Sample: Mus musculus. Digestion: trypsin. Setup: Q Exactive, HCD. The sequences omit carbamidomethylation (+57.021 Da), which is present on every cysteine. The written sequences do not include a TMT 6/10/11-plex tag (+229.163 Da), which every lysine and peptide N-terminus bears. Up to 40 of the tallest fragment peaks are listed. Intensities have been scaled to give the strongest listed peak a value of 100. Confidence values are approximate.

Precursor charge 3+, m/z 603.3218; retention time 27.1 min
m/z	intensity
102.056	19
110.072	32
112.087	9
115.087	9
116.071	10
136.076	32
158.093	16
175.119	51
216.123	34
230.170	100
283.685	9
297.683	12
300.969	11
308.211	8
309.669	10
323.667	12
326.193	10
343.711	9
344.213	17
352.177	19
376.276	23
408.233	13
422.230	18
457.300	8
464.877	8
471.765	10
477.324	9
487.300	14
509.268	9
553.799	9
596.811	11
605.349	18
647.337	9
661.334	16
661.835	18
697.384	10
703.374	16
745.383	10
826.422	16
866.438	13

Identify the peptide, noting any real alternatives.
ARQEEVYSELQAR (confidence 99%)

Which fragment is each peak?
m/z 230.170: cleaved tag
m/z 175.119: y1
m/z 136.076: immonium Y
m/z 102.056: immonium E
m/z 661.835: b9++ 13C
m/z 422.230: b5++
m/z 158.093: y1-NH3
m/z 703.374: y6
m/z 661.334: b9++
m/z 826.422: b5-NH3
m/z 487.300: y4
m/z 866.438: y7
m/z 596.811: b8++
m/z 471.765: b6++
m/z 697.384: b4-NH3
m/z 112.087: immonium R-NH3

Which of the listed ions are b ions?
b5, b6, b8 and b9.

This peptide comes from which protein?
Plectin (Plec, Q9QXS1), residues 3363 to 3375.

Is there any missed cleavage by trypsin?
Cleavage did not occur after R2; the total is 1.

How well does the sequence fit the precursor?
The computed m/z is 603.3215; the error is therefore +0.5 ppm.